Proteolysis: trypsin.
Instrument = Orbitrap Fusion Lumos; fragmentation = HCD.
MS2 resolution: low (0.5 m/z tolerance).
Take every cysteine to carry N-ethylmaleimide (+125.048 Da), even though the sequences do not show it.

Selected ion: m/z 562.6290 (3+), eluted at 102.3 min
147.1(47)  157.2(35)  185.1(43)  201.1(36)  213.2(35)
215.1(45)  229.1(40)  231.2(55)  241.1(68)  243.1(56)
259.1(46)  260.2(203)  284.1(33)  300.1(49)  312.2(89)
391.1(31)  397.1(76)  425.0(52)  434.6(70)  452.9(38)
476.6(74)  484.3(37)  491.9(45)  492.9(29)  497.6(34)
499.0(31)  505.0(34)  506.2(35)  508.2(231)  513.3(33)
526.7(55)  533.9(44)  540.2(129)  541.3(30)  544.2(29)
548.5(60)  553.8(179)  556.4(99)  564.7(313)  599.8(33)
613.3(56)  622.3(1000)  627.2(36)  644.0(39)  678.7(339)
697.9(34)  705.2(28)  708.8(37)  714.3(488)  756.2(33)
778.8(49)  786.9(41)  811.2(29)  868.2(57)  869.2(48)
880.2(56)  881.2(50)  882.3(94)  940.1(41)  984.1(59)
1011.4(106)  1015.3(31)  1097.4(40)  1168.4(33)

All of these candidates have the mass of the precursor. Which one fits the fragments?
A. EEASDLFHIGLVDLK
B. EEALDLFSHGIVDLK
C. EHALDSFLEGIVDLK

Candidate B, EEALDLFSHGIVDLK. b and y ions matched in the spectrum: 7 for A, 14 for B and 6 for C.

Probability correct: 99%
Peaks accounted for:
mz,ion
147.1,y1
231.2,a2
241.1,b2-18
259.1,b2
260.2,y2
312.2,b3-18
508.2,y9^2
540.2,b5-18
541.3,b5-18 13C
564.7,y10^2
622.3,y11^2
678.7,y12^2
714.3,y13^2 or b13^2